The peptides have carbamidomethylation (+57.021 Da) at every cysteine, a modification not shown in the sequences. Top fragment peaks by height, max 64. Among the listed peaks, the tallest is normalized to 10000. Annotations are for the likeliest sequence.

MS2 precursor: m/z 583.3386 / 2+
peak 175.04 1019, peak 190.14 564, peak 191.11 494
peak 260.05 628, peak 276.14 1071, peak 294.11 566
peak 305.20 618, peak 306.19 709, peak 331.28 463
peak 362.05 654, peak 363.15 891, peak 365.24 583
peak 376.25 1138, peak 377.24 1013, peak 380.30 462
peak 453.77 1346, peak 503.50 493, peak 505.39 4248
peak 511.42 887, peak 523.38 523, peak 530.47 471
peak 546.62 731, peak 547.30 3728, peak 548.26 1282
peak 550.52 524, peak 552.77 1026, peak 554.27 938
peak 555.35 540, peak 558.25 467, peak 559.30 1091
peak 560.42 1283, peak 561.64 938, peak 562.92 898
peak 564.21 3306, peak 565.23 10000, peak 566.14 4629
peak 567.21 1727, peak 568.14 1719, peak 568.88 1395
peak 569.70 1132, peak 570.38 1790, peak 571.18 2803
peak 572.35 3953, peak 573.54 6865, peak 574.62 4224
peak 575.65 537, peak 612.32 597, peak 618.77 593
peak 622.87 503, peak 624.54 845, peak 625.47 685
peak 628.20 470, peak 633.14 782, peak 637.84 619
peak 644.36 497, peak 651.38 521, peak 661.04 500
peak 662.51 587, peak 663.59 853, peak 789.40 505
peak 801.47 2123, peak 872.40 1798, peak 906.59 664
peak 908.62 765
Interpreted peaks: y(2) 260.05 | y(5) 573.54 | y(9) 872.40 | y(10) 2+ 505.39 | b(3) 294.11 | b(4) 365.24 | b(10) 906.59 | b(10) 2+ 453.77 | b(3)-H2O 276.14 | y(8) or b(9)-H2O 801.47
Potential peptides:
1) GVHAGGNLISLK, 0.90
Mods: none
Calculated monoisotopic mass: 1164.6615 Da
Mass error: +1.0 ppm
Explained intensity: 22%
Backbone bonds with an ion: 5 of 11
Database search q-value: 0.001
Protein: tRNA pseudouridine synthase 1 (PUS1, Q12211)
Protein's organism: Saccharomyces cerevisiae
Precursor neutral mass: 1164.663 Da

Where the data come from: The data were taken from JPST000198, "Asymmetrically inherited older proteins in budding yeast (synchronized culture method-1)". Sample origin: Saccharomyces cerevisiae. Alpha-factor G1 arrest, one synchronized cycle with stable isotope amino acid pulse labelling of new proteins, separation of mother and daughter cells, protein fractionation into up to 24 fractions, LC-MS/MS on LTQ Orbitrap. Recorded for this sample: material: daughter cells; treatment: alpha-factor synchronization; time: one cell cycle after G1 release; fraction: fraction 23. Proteolytic enzyme: trypsin. The instrument was LTQ Orbitrap. Expect fragment mass errors of up to 0.5 m/z.